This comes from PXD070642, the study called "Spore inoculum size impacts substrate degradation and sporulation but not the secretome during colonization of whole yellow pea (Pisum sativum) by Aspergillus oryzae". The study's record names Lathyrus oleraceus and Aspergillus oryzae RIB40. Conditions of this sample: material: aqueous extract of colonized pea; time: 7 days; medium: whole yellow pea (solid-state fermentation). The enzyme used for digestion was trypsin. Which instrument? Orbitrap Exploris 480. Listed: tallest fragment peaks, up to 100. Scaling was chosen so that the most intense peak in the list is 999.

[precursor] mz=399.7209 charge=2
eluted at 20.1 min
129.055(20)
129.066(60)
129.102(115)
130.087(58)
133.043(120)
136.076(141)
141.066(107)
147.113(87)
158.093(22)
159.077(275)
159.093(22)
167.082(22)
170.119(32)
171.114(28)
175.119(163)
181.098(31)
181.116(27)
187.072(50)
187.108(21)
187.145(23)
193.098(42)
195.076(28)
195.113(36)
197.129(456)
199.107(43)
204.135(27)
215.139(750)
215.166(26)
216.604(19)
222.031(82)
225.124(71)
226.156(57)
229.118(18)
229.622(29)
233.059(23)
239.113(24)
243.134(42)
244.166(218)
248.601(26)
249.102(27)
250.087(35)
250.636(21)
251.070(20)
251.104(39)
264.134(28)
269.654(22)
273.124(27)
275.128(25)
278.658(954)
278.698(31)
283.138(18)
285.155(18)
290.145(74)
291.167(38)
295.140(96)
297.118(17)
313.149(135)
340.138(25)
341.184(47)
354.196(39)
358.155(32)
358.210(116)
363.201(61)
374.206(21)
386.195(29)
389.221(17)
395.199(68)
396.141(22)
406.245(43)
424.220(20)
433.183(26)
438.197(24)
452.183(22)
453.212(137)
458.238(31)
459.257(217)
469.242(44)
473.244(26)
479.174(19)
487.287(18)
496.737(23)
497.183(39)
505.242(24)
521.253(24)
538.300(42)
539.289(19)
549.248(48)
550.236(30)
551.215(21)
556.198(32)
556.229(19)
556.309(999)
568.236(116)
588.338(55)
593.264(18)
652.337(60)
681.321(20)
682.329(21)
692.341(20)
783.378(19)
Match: ELPTNPK [98%]
PTMs: none
Calculated monoisotopic mass: 797.4283 Da
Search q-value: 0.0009
Neutral mass: 797.427 Da
Specificity: one end was not made by the enzyme
Stretches of unproven order: E1-L2
Identified fragments: {"y1-H2O": 129.102, "y1-NH3": 130.087, "y1": 147.113, "PT-CO internal": 171.114, "PT-H2O internal": 181.098, "PT internal": 199.107, "a2": 215.139, "b2-H2O": 225.124, "y2-H2O": 226.156, "b2": 243.134, "y2": 244.166, "y5-H2O^2": 269.654, "y5^2": 278.658, "PTN-H2O internal": 295.140, "PTN internal": 313.149, "y3-NH3": 341.184, "y3": 358.210, "y4": 459.257, "y5-H2O": 538.300, "y5-NH3": 539.289, "y5": 556.309, "b6": 652.337}